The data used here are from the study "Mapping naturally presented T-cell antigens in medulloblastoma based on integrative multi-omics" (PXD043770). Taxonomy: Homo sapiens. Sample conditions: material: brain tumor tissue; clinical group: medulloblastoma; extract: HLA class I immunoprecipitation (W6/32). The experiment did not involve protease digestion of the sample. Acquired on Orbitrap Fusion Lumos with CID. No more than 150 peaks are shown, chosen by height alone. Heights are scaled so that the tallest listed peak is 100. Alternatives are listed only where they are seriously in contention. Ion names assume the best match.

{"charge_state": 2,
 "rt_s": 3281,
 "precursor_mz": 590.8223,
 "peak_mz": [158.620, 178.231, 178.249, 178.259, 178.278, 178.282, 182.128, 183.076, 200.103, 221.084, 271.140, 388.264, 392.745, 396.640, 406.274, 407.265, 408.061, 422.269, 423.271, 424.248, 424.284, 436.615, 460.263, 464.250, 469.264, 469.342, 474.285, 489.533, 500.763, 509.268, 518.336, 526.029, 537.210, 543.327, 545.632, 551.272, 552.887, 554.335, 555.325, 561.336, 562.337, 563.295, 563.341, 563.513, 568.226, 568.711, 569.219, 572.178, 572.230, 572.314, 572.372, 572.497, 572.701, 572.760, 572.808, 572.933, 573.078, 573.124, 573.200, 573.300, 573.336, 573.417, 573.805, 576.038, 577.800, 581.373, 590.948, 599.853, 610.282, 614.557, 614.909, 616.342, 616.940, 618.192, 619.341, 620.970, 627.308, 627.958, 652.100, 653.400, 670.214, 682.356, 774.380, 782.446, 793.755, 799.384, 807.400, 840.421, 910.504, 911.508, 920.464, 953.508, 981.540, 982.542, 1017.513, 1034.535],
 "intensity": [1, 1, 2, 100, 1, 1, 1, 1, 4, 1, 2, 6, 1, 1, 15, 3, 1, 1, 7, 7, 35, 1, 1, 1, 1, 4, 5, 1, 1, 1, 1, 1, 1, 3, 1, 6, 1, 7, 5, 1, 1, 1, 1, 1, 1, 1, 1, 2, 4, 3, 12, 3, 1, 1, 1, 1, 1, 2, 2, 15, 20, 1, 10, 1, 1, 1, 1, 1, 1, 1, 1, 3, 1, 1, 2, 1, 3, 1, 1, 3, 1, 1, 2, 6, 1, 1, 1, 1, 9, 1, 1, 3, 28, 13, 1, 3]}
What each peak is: y3 +FLK (407.27) | y4 +F (554.34) | y5 +V (653.40) | y6 +E (782.45) | y7 +Q (910.50) | y8 +A (981.54) | b2 +AQ (200.10) | b3 +A (271.14) | b6 +QEV (627.31) | b7 +F (774.38) | b9 +FL (1034.54) | b2-17 (183.08) | b6-17 (610.28) | b9-17 (1017.51) | y7 M+1 (911.51) | y8 M+1 (982.54)
Interpretation: AQAQEVFFLK
Confidence in the match: confident, 99%
PTMs: none | Formula: C56H85N13O15 | Precursor mass error: +1.0 ppm | Intensity explained: 21% | Precursor neutral mass: 1179.630 Da | Stretches of unproven order: A1-Q2, F8-L9